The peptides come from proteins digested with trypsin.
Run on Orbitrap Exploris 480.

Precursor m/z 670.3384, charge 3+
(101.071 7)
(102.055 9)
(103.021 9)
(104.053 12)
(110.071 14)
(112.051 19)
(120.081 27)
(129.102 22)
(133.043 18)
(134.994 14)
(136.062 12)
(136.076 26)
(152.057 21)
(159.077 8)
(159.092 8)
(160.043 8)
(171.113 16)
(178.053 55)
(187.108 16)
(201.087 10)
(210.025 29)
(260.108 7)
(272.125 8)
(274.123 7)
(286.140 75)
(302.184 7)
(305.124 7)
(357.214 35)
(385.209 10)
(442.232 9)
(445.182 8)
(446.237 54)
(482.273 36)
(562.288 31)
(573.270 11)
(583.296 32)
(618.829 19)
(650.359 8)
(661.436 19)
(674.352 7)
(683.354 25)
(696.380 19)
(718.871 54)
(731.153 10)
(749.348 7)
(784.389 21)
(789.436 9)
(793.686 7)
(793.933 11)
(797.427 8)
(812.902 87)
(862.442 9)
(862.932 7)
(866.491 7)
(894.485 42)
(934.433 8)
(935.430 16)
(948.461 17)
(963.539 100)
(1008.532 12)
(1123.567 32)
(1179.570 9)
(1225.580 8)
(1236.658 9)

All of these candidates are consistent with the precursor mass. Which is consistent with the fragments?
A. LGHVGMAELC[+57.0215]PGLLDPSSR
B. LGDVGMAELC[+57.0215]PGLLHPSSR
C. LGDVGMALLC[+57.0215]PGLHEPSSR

B, that is, LGDVGMAELC[+57.0215]PGLLHPSSR.

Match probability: 0.99
What each peak is: 446.237 -> y(4), 583.296 -> y(5), 696.380 -> y(6), 866.491 -> y(8), 963.539 -> y(9), 482.273 -> y(9) 2+, 1123.567 -> y(10), 562.288 -> y(10) 2+, 1236.658 -> y(11), 618.829 -> y(11) 2+, 683.354 -> y(12) 2+, 718.871 -> y(13) 2+, 784.389 -> y(14) 2+, 812.902 -> y(15) 2+, 862.442 -> y(16) 2+, 948.461 -> y(18) 2+, 171.113 -> b(2), 286.140 -> b(3), 385.209 -> b(4), 442.232 -> b(5), 573.270 -> b(6), 674.352 -> y(12)-H2O 2+, 357.214 -> a(4), 201.087 -> AE internal, 260.108 -> GMA internal, 272.125 -> GDV internal, 274.123 -> LC[+57.0215] internal, 102.055 -> immonium E, 104.053 -> immonium M, 110.071 -> immonium H, 133.043 -> immonium C(cam)